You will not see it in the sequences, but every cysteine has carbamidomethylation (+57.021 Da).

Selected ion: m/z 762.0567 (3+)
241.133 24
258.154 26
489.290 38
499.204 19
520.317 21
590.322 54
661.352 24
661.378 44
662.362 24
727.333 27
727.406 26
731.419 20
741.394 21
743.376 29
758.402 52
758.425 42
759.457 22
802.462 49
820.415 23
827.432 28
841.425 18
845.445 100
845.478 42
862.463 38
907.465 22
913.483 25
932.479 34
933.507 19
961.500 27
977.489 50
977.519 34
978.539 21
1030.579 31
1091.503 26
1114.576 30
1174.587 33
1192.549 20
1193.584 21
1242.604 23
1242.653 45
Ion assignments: no assignments
Suggested sequence: no reliable match
Neutral mass: 2283.148 Da

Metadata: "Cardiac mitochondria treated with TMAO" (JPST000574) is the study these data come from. The sample was sourced from Mus musculus. Sample conditions: run type: fraction series; material: cardiac mitochondria; extract: SDS-PAGE in-gel tryptic digest. Digestion: trypsin. Source instrument: TripleTOF 5600.